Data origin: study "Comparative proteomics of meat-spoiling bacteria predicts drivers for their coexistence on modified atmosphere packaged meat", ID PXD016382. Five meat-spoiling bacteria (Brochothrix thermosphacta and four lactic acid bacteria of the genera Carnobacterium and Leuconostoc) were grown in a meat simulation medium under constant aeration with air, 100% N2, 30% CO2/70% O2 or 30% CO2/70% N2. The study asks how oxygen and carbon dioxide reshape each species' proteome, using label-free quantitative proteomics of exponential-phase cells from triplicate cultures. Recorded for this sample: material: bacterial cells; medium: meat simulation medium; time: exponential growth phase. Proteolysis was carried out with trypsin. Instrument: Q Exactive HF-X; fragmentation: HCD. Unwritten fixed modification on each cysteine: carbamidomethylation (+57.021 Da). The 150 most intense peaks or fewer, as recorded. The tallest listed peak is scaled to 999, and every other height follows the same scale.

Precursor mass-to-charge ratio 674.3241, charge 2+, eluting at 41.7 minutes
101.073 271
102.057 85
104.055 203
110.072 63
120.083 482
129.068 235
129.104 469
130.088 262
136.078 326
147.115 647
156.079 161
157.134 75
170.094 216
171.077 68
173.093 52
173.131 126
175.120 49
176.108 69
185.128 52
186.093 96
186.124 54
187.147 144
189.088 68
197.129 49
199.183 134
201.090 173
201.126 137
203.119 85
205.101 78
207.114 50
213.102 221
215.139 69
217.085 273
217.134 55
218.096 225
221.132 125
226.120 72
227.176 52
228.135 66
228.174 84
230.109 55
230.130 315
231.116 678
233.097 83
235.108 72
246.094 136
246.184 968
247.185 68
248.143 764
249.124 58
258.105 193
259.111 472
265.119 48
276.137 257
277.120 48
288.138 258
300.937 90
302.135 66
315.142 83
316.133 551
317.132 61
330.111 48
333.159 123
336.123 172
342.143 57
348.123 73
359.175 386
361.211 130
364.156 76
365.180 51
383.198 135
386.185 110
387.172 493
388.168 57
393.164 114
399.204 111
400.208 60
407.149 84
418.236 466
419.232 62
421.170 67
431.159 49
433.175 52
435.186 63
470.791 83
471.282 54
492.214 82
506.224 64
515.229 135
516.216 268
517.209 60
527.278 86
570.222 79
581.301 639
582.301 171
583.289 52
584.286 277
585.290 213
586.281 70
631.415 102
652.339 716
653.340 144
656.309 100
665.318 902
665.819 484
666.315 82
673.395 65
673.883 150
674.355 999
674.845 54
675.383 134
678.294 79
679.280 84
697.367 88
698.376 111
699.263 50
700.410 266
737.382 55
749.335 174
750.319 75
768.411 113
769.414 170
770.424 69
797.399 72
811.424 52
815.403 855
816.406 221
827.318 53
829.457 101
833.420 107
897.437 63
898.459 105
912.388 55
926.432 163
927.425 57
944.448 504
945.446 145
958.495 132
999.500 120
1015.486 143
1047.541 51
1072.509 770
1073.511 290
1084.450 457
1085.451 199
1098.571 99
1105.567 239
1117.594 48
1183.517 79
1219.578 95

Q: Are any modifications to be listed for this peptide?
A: Modifications to report: none.

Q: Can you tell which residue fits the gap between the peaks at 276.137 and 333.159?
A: The gap amounts to 57.022; the matching residue is glycine (G) at residue mass 57.021.

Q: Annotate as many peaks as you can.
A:
m/z 101.07: a1
m/z 102.06: imm E
m/z 120.08: imm F
m/z 129.07: int GA
m/z 129.10: y1-H2O
m/z 130.09: y1-NH3
m/z 136.08: imm Y
m/z 147.12: y1
m/z 173.09: int AE-CO
m/z 201.09: int AE
m/z 205.10: int FG
m/z 207.11: int YA-CO
m/z 228.17: y2-H2O
m/z 235.11: int YA
m/z 246.18: y2
m/z 247.19: y2 isotope
m/z 248.14: a2
m/z 259.11: b2-NH3
m/z 276.14: b2
m/z 316.13: b3-NH3
m/z 333.16: b3
m/z 336.12: int YGD
m/z 361.21: y3
m/z 364.16: int AEY
m/z 386.19: b4-H2O
m/z 387.17: b4-NH3
m/z 399.20: y7-H2O++
m/z 418.24: y4
m/z 515.23: b5-H2O
m/z 516.22: b5-NH3
m/z 581.30: y5
m/z 582.30: y5 isotope
m/z 652.34: y6
m/z 653.34: y6 isotope
m/z 665.32: precursor-H2O++
m/z 665.82: precursor-H2O++ isotope
m/z 666.32: precursor-H2O++ 2nd isotope
m/z 678.29: b6-H2O
m/z 679.28: b6-NH3
m/z 749.34: b7-H2O
m/z 750.32: b7-NH3
m/z 797.40: y7-H2O
m/z 815.40: y7
m/z 816.41: y7 isotope
m/z 926.43: y8-H2O
m/z 944.45: y8
m/z 945.45: y8 isotope
m/z 1015.49: y9
m/z 1072.51: y10
m/z 1073.51: y10 isotope
m/z 1084.45: b10-H2O
m/z 1085.45: b10-H2O isotope
m/z 1183.52: b11-H2O
m/z 1219.58: y11

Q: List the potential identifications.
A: QFGAEYAYGDVK, probability 0.99

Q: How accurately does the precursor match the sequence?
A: The m/z should be 674.3144 in theory, so the error is +14.4 ppm.

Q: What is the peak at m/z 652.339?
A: The signal at m/z 652.339 is annotated y6: the last 6 residues (AYGDVK), charge 1+.

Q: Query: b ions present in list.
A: b2 and b3.

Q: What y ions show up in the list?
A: y1, y2, y3, y4, y5, y6, y7, y8, y9, y10 and y11.